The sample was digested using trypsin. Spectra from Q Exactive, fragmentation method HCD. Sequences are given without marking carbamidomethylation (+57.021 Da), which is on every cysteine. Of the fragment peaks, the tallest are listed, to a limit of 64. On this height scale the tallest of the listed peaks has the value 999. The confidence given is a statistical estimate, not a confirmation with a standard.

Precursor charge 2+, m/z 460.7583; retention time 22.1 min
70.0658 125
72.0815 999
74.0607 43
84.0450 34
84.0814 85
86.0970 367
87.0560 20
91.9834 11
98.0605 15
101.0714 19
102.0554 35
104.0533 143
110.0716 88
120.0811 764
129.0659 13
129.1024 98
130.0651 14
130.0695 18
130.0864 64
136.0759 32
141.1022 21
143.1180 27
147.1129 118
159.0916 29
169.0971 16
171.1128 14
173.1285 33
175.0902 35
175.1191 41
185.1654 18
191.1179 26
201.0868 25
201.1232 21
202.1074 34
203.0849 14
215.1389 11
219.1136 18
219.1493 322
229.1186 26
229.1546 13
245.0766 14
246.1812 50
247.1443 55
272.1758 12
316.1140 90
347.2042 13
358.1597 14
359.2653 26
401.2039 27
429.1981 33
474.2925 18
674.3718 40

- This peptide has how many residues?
  8 residues.

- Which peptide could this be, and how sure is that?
  VFAEDLVK (confidence 98%)

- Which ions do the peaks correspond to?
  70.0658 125 none
72.0815 999 imm V
74.0607 43 none
84.0450 34 imm E-H2O
84.0814 85 imm K-NH3
86.0970 367 imm L/I
87.0560 20 none
91.9834 11 none
98.0605 15 none
101.0714 19 none
102.0554 35 imm E
104.0533 143 none
110.0716 88 none
120.0811 764 imm F
129.0659 13 none
129.1024 98 y1-H2O+
130.0651 14 none
130.0695 18 none
130.0864 64 y1-NH3+
136.0759 32 none
141.1022 21 none
143.1180 27 none
147.1129 118 y1+
159.0916 29 none
169.0971 16 none
171.1128 14 none
173.1285 33 none
175.0902 35 none
175.1191 41 none
185.1654 18 none
191.1179 26 int. FA-CO
201.0868 25 int. AE
201.1232 21 int. DL-CO
202.1074 34 none
203.0849 14 none
215.1389 11 none
219.1136 18 int. FA
219.1493 322 a2+
229.1186 26 int. DL
229.1546 13 y2-NH3+
245.0766 14 int. ED
246.1812 50 y2+
247.1443 55 b2+
272.1758 12 none
316.1140 90 int. AED
347.2042 13 none
358.1597 14 int. EDL
359.2653 26 y3+
401.2039 27 none
429.1981 33 int. AEDL
474.2925 18 y4+
674.3718 40 y6+

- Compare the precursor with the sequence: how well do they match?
  Calc. m/z 460.7580, error +0.6 ppm.

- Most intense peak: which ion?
  Peak at m/z 72.0815, assigned imm V: the immonium ion of valine.

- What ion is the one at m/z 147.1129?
  m/z 147.1129 is identified as y1+, representing the last residue (K), charge 1+.